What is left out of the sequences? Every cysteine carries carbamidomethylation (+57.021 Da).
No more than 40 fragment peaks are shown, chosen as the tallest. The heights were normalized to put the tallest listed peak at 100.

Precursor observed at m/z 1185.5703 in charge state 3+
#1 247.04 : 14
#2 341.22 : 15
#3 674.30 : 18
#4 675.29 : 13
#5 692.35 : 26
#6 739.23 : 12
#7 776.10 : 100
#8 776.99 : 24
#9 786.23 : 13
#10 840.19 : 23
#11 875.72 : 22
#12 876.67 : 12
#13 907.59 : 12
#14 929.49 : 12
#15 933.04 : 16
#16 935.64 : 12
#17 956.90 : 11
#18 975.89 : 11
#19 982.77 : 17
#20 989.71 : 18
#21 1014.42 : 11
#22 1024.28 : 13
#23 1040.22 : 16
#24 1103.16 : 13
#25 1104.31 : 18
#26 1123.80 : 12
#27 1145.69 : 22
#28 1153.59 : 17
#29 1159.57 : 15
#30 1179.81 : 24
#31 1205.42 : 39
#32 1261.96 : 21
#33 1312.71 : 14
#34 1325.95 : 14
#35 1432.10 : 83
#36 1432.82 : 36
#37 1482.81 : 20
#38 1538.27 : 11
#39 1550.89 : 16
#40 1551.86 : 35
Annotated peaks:
776.10 y16²⁺
1432.10 y28²⁺
1205.42 y24²⁺
692.35 b6
840.19 y17²⁺
1145.69 b10
875.72 y18²⁺
1261.96 y25²⁺
1104.31 y22²⁺
989.71 y20²⁺
674.30 b6-H2O or b12²⁺
933.04 y19²⁺
1040.22 y21²⁺
1550.89 y16
247.04 b2
1325.95 y26²⁺
929.49 b17-H2O²⁺
1014.42 b9-H2O
Proposed sequence: MDESQTPDQISDQTLDAKPPVGEADVAAGLAEVR via the M+1 peak
Certainty: 65%
Alternatives: MDESQTPDQISDQ[+0.9840]TLDAKPPVGEADVAAGLAEVR, probability 20%
Deamidation and a 13C precursor both add about 1 Da.
Protein: Pyridoxal phosphate homeostasis protein (KEC54_09070, A0AAX3WN76)
Location: 2-35
Organism: Methylorubrum extorquens

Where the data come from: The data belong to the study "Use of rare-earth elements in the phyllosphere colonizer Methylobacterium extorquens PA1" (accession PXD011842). Sample source (organism): Methylorubrum extorquens PA1. The sample: strain: PA1; material: bacterial cells. The digestion used trypsin. The fragmentation method was HCD, and the measurements were made on Orbitrap Fusion. Fragment masses are of low resolution, good to about 0.5 m/z.